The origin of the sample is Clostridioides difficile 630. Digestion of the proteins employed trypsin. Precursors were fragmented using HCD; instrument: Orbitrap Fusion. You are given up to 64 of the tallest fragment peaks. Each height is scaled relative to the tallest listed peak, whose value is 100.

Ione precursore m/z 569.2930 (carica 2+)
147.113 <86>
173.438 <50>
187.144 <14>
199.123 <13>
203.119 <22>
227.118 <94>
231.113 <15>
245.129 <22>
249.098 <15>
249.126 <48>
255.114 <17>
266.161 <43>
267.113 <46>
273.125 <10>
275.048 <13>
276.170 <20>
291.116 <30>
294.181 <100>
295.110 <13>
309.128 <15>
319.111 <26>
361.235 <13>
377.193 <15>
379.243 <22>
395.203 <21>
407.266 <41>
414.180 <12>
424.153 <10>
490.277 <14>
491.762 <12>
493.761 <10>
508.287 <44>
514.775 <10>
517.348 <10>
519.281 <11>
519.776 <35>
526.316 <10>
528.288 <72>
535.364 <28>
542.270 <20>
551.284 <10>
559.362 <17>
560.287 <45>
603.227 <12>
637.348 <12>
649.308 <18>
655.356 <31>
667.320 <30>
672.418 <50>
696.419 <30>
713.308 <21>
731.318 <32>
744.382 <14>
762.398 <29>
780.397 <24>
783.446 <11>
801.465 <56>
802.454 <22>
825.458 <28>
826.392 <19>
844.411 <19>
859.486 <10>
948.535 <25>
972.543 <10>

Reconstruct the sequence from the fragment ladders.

The precursor ion (m/z 569.2930, charge 2+) has a neutral mass of 1136.571 Da.

In the y series, reading runs from the C-terminus and begins at water plus a proton (19.018):
y1 147.113: +128.095 = K
y2 294.181: +147.068 = F
y3 407.266: +113.085 = L/I
y4 535.364: +128.098 = K
y5 672.418: +137.054 = H
y6 801.465: +129.047 = E
y7 948.535: +147.070 = F
The last y ion falls 189.04 short of MH+, which corresponds to M(+15.99) with the terminal +42.01

b series read N-terminus first; origin at a proton (1.007):
b? 603.227: +602.220 = an unresolved gap
b? 731.318: +128.091 = K
b? 844.411: +113.093 = L/I
MH+ less water exceeds the last b ion by 275.16, corresponding to a mass that would fit F + K

Calculated mass 1136.569 Da; matched peptide [Acetyl]-M[Oxidation]FEHKIFK. The masses do not tell L from I, so that choice is not read from the ladders.

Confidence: firm
Peak identities:
147.113 y1
294.181 y2
407.266 y3
535.364 y4
672.418 y5
801.465 y6
948.535 y7
603.227 b4
731.318 b5
844.411 b6
276.170 y2-H2O
517.348 y4-H2O
783.446 y6-H2O
273.125 b2-CH4SO
319.111 b2-H2O
667.320 b5-CH4SO
713.308 b5-H2O
826.392 b6-H2O
309.128 a2
560.287 prec-H2O++
377.193 int. EHK-H2O
379.243 int. HKI
395.203 int. EHK
414.180 int. FEH
508.287 int. EHKI
526.316 int. HKIF
542.270 int. FEHK